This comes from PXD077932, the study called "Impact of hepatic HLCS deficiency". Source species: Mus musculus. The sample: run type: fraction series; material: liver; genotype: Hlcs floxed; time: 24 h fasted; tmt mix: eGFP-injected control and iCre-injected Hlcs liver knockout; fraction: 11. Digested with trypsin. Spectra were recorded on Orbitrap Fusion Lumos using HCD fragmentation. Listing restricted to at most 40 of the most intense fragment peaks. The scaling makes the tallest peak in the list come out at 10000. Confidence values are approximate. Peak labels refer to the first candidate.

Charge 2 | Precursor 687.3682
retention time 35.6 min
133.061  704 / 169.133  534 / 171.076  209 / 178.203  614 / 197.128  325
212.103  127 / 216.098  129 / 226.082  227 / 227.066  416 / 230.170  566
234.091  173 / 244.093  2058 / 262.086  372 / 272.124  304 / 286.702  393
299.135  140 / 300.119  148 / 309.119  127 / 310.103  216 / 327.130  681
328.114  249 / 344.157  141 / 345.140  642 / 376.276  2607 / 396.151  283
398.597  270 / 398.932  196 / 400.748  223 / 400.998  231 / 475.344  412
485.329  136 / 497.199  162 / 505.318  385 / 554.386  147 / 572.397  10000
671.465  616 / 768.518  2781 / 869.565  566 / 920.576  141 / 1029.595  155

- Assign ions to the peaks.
  y3 (572.40), y5 (768.52), y1 (376.28), b2 (244.09), b3-H2O (327.13), b3 (345.14), y4 (671.47), tag ion (230.17), y6 (869.57), internal PV-CO (169.13), b2-NH3 (227.07), y2 (475.34), internal TC[Carbamidomethyl] (262.09), internal PV (197.13), b3-NH3 (328.11), b2-H2O (226.08), internal TC[Carbamidomethyl]-CO (234.09), y7 (1029.60), y3-H2O (554.39), a2 (216.10)

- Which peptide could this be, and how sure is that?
  DQTC[Carbamidomethyl]TPVPVK[TMT6plex] (almost certain)

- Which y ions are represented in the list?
  y1, y2, y3, y4, y5, y6 and y7.

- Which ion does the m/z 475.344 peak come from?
  m/z 475.344 is due to y2, that is, the last 2 residues (VK), charge 1+.

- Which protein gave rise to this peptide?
  Dihydropyrimidinase (Dpys, Q9EQF5), residues 480 to 489.

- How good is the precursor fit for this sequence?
  The computed m/z is 687.3684; the error is therefore -0.4 ppm.